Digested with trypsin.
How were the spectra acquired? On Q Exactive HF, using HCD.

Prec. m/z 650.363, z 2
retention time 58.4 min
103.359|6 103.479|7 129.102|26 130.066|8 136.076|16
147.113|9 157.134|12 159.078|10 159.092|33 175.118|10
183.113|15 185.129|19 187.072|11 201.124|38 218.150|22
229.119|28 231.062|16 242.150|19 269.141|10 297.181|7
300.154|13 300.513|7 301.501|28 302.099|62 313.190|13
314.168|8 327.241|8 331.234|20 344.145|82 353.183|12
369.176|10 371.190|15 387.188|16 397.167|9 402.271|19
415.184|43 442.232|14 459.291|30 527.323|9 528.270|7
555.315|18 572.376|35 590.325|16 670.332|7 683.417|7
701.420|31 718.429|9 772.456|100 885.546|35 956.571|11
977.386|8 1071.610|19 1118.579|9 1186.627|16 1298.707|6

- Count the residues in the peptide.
  Its length is 13 residues.

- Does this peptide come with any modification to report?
  No.

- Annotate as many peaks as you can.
  147.113 [y1 +K]; 218.150 [y2 +A]; 331.234 [y3 +L]; 402.271 [y4 +A]; 459.291 [y5 +G]; 572.376 [y6 +L]; 701.420 [y7 +E]; 772.456 [y8 +A]; 885.546 [y9 +L]; 956.571 [y10 +A]; 1071.610 [y11 +D]; 1186.627 [y12 +D]; 229.119 [b2 +ID]; 344.145 [b3 +D]; 415.184 [b4 +A]; 528.270 [b5 +L]; 129.102 [y1-H2O]; 683.417 [y7-H2O]; 397.167 [b4-H2O]; 201.124 [a2]; 387.188 [a4]; 157.134 [internal AL-CO]; 159.078 [internal DA-CO]; 185.129 [internal AL]; 187.072 [internal DA]; 231.062 [internal DD]; 242.150 [internal LGA]; 300.154 [internal DAL]; 302.099 [internal DDA]; 314.168 [internal LAE]; 371.190 [internal DALA]

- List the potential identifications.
  IDDALAELGALAK, high